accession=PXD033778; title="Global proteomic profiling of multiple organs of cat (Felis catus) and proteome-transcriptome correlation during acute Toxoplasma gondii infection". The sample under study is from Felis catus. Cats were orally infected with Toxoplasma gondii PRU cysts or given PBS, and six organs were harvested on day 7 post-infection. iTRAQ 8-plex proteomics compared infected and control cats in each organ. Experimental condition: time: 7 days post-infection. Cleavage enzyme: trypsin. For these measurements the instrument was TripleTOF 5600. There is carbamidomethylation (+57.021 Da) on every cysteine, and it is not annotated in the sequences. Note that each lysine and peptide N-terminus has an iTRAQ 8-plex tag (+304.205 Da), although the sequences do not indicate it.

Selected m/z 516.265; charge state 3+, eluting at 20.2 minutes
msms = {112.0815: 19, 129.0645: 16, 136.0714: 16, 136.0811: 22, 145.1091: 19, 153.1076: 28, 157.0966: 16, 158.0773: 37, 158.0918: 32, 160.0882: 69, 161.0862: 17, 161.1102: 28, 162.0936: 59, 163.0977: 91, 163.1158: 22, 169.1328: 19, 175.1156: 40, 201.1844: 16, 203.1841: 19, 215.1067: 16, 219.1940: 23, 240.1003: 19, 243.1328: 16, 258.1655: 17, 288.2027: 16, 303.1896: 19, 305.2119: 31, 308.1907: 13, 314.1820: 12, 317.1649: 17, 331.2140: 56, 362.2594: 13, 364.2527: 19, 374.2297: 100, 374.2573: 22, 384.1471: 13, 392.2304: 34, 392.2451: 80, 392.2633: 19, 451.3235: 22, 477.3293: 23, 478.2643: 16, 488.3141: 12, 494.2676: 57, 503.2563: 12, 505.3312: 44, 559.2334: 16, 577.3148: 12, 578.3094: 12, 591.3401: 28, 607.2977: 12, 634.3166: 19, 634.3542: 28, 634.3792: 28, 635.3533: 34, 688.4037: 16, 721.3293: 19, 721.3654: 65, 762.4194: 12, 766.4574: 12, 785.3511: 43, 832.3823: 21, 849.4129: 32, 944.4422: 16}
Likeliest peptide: SIEQSGM[Oxidation]YGVR
Probability: 99%
PTMs: oxidation on M7
Elemental formula: C58[13C]7H107N18[15N]O22S
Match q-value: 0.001
Precursor neutral mass: 1545.773 Da
Explained peaks: 175.12 (y1+); 331.21 (y3+); 494.27 (y4+); 785.35 (y7+); 392.25 (b1+); 505.33 (b2+); 634.38 (b3+); 762.42 (b4+); 158.09 (y1-NH3+); 314.18 (y3-NH3+); 849.41 (y8-CH4SO+); 364.25 (a1+); 477.33 (a2+); 305.21 (tag ion)